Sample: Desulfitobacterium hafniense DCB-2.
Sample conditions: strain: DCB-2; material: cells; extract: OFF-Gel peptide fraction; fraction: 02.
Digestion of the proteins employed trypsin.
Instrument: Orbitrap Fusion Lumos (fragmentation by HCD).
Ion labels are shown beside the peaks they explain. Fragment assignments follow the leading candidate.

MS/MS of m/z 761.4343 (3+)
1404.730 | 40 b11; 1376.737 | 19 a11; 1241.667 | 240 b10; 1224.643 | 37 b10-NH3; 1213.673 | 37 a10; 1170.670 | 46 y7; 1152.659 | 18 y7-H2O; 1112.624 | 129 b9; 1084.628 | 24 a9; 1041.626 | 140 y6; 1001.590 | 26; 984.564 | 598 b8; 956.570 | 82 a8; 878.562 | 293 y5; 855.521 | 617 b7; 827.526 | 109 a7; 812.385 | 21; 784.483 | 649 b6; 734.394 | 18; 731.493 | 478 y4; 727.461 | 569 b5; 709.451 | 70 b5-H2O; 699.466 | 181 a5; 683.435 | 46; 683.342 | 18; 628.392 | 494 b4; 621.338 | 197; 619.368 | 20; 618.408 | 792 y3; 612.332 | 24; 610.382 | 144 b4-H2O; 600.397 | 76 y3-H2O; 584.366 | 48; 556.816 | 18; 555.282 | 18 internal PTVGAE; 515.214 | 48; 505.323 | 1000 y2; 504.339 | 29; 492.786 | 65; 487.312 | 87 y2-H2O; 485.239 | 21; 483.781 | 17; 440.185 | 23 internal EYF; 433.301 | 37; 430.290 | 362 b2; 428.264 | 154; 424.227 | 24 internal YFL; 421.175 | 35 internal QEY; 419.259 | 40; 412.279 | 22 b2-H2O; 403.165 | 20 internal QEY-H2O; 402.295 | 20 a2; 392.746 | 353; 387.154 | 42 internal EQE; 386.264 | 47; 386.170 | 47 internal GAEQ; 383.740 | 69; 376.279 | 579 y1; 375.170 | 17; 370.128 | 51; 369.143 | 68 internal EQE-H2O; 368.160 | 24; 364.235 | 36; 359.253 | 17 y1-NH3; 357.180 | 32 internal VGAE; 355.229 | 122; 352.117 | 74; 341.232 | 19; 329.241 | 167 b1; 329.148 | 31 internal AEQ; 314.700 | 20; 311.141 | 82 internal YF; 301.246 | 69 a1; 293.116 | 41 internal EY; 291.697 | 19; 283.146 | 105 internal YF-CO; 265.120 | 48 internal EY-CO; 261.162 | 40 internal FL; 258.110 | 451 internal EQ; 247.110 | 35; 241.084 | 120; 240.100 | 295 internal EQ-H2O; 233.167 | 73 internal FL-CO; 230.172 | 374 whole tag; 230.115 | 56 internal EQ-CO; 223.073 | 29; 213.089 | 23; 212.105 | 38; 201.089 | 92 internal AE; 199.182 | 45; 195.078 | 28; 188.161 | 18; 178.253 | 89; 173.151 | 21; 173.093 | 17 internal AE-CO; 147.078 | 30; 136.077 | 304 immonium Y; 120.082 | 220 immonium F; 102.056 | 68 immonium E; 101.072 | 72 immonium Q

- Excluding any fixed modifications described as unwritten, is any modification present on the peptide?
  Yes, list a TMT 6/10/11-plex tag on the N-terminus and a TMT 6/10/11-plex tag on K16.

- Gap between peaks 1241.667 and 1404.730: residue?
  A difference of 163.063 is observed; it matches tyrosine (Y), residue mass 163.063.

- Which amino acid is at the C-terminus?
  K, lysine.

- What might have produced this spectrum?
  {"[TMT6plex]-VTPTVGAEQEYFLIEK[TMT6plex]": "99%"}

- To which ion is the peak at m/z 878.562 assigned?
  The annotation at m/z 878.562 is y5, which stands for the last 5 residues (FLIEK), charge 1+.